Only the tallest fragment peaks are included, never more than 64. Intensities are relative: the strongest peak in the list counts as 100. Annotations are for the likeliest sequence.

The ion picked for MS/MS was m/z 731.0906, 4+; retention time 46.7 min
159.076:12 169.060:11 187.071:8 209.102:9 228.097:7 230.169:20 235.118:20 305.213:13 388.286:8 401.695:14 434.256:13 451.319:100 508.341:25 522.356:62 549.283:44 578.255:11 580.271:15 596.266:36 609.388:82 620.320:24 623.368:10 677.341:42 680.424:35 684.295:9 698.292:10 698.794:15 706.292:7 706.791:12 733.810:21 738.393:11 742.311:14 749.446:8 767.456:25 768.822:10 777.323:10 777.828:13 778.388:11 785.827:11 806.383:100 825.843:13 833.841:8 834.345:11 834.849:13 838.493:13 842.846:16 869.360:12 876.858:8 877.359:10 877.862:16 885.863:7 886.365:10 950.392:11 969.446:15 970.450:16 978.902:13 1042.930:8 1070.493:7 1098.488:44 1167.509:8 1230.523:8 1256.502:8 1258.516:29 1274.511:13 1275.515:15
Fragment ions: none made
What it could be: not identified
Precursor neutral mass: 2920.333 Da

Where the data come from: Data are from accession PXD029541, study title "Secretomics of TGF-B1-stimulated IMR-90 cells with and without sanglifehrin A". The material is from Homo sapiens. Sample conditions: strain: IMR-90; material: lung fibroblast culture supernatant (secretome); method: TMT multiplexed, Orbitrap Fusion Lumos; extract: tryptic peptides. Enzyme used for proteolysis: trypsin.